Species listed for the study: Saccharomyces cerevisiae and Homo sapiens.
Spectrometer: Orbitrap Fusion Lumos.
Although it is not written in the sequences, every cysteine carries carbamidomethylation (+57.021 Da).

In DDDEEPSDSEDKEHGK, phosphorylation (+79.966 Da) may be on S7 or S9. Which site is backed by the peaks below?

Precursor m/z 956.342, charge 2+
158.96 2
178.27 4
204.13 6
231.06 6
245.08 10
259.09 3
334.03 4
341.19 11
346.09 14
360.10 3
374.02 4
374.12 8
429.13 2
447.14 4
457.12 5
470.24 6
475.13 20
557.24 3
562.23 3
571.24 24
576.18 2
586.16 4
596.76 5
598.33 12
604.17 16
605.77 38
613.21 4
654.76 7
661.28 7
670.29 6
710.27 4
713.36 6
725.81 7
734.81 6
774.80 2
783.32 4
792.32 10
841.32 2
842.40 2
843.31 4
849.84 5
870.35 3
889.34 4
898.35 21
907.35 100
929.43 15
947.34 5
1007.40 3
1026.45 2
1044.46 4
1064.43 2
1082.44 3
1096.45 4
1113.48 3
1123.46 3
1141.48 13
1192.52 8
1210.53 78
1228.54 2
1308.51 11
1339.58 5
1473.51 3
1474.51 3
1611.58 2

Assigned site S7: DDDEEPS(+79.97)DSEDKEHGK. Take y8 at 929.43 and y9 at 1044.46: this evidence fits S7 and not S9.

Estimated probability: 0.99
Peak labels:
y2	204.13
b2	231.06
internal DE	245.08
internal EE	259.09
y3	341.19
b3	346.09
internal DDE	360.10
internal DEE	374.12
a4	447.14
b4-H2O	457.12
y4	470.24
b4	475.13
y10-H3PO4^2	557.24
a5	576.18
b5-H2O	586.16
y5	598.33
b5	604.17
y11-H3PO4^2	605.77
y11^2	654.76
y12-H3PO4^2	670.29
y12-H2O^2	710.27
y6	713.36
y13-H3PO4^2	734.81
y13-H2O^2	774.80
y14-H3PO4^2	792.32
y7	842.40
y15-H3PO4^2	849.84
prec-H3PO4^2	907.35
y8	929.43
prec-H2O^2	947.34
y9-H2O	1026.45
y9	1044.46
y10-H3PO4	1113.48
y11-H3PO4	1210.53
y11	1308.51
y12-H3PO4	1339.58
b13-H3PO4	1473.51
b13-H3PO4 M+1	1474.51